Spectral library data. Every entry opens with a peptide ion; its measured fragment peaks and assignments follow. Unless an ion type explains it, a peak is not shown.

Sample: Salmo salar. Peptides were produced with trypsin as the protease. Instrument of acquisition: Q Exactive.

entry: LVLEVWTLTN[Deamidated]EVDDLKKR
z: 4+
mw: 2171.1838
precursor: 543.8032
Mz: [159.091,175.119,185.165,213.160,215.139,243.134,303.214,342.203,346.124,387.728,431.308,437.263,455.287,492.779,501.782,559.297,600.812,609.819,659.419,774.449,823.476,873.516,1002.553,1117.583,1218.630]
h: [523,619,999,559,655,820,237,505,181,172,269,389,328,260,504,941,211,781,597,931,225,700,327,342,215]
label: ["immonium W","y(1)+","a(2)+","b(2)+","TL internal","LE internal","y(2)+","VLE internal","TN[Deamidated]E internal","y(6)++","y(3)+","y(7)++","b(4)+","y(8)-H2O++","y(8)++","y(9)++","y(10)-H2O++","y(10)++","y(5)+","y(6)+","b(7)-H2O+","y(7)+","y(8)+","y(9)+","y(10)+"]
Reliability: almost certain, 99%

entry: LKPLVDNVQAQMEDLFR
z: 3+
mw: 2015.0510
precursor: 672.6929
Mz: [175.120,183.150,211.145,242.187,310.213,322.188,329.148,425.242,435.272,539.284,550.300,638.353,679.343,763.440,780.464,810.383,879.536,920.438,921.419,938.443,1009.480,1120.510,1137.538]
h: [427,259,356,201,178,235,155,290,618,264,392,280,630,130,273,999,173,148,381,441,918,241,268]
label: ["y(1)+","PL-CO internal","PL internal","b(2)+","PLV internal","y(2)+","VDN internal","PLVD internal","y(3)+","PLVDN internal","y(4)+","PLVDNV internal","y(5)+","b(7)-NH3+","b(7)+","y(6)+","b(8)+","y(7)-H2O+","y(7)-NH3+","y(7)+","y(8)+","y(9)-NH3+","y(9)+"]
Reliability: almost certain, 99%